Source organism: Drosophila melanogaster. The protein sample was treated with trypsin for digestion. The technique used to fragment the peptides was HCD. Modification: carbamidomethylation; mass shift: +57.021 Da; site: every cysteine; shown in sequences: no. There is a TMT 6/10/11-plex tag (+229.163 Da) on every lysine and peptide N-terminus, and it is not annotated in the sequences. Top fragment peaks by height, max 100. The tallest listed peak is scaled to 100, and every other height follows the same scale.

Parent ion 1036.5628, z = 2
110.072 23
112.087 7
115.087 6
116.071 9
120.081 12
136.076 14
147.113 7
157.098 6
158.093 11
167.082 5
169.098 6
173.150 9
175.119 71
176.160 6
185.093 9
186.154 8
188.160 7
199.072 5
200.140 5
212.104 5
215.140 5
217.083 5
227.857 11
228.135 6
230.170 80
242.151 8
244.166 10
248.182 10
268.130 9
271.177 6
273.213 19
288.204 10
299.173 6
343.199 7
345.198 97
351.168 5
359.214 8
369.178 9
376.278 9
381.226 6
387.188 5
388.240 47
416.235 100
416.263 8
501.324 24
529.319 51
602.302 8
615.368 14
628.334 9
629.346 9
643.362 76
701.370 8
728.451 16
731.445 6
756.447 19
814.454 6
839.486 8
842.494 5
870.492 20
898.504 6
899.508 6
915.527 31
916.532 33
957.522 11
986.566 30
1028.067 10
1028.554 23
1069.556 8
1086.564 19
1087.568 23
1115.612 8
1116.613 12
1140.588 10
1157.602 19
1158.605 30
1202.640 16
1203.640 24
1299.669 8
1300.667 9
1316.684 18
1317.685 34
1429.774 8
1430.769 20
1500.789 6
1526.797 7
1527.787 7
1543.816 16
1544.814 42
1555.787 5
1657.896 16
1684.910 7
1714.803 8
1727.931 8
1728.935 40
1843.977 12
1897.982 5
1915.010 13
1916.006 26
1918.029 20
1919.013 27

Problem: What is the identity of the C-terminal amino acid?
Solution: Arginine (R)

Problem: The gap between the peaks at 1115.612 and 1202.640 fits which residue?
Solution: Measured gap 87.028 versus residue mass 87.032: a match to serine (S).

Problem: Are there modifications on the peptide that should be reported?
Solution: The answer is no.

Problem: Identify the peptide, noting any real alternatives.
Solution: DAINLNSEAPSTTLQIR
Confidence: 99%
Also possible: n/a

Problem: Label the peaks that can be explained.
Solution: R-NH3 immonium at 112.087; int(PS-CO) at 157.098; y1-NH3+ at 158.093; int(PS-H2O) at 167.082; int(AP) at 169.098; y1+ at 175.119; int(PS) at 185.093; int(SE-H2O) at 199.072; int(IN-CO) at 200.140; int(TL) at 215.140; int(SE) at 217.083; int(IN) at 228.135; intact tag at 230.170; int(LQ) at 242.151; y2-NH3+ at 271.177; y2+ at 288.204; int(AIN) at 299.173; int(TLQ) at 343.199; b1+ at 345.198; int(PSTT) at 387.188; a2+ at 388.240; b2+ at 416.235; y3+ at 416.263; a3+ at 501.324; b3+ at 529.319; a4+ at 615.368; int(PSTTLQ) at 628.334; b4+ at 643.362; a5+ at 728.451; y6+ at 731.445; b5+ at 756.447; a6+ at 842.494; b6+ at 870.492; y8-NH3+ at 898.504; y8-NH3+ isotope at 899.508; y8+ at 915.527; y8+ isotope at 916.532; b7+ at 957.522; y9+ at 986.566; b8+ at 1086.564; b8+ isotope at 1087.568; y10+ at 1115.612; b9+ at 1157.602; y11+ at 1202.640; y12+ at 1316.684; y13+ at 1429.774; y14-NH3+ at 1526.797; y14-NH3+ isotope at 1527.787; y14+ at 1543.816; y16+ at 1727.931

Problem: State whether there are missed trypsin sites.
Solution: Missed cleavages: none.